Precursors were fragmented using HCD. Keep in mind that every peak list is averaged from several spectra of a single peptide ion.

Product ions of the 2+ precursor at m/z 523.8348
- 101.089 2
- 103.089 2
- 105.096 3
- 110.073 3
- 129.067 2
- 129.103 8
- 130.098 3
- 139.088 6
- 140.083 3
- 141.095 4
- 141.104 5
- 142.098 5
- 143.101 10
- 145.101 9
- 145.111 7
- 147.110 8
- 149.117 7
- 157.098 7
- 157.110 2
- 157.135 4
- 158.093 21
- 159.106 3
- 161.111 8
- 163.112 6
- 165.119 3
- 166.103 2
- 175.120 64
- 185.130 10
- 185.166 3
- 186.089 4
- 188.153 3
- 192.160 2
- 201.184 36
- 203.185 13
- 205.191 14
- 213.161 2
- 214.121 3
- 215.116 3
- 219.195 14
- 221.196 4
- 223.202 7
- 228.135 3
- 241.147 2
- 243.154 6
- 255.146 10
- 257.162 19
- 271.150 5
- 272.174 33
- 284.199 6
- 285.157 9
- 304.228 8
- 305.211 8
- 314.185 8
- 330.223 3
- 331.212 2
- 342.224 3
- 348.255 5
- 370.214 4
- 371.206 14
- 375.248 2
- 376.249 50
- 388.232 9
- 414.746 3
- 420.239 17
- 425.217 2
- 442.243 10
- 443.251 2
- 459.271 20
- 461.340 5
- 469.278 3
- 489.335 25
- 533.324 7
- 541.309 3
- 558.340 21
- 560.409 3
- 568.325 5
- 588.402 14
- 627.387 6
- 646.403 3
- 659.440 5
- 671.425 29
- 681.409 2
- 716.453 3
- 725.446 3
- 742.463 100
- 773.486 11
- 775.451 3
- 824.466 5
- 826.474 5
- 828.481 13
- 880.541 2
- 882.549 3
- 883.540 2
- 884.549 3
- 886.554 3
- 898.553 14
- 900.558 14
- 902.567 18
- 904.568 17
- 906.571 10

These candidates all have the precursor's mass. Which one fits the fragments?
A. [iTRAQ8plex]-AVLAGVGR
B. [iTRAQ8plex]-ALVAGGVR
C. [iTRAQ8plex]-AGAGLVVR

B = [iTRAQ8plex]-ALVAGGVR. The counts of b and y ions that match are 9 for A, 12 for B and 5 for C.

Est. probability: 99%
Assignments:
157.110,y1-H2O
158.093,y1-NH3
175.120,y1
186.089,internal AGG
214.121,internal GGV
228.135,internal VAG
257.162,y2-NH3
284.199,internal LVA
285.157,internal VAGG
305.211,whole tag
314.185,y3-NH3
331.212,y3
348.255,a1
371.206,y4-NH3
376.249,b1
388.232,y4
442.243,y5-NH3
443.251,y5-NH3 M+1
459.271,y5
461.340,a2
489.335,b2
541.309,y6-NH3
558.340,y6
560.409,a3
588.402,b3
659.440,b4
671.425,y7
716.453,b5
773.486,b6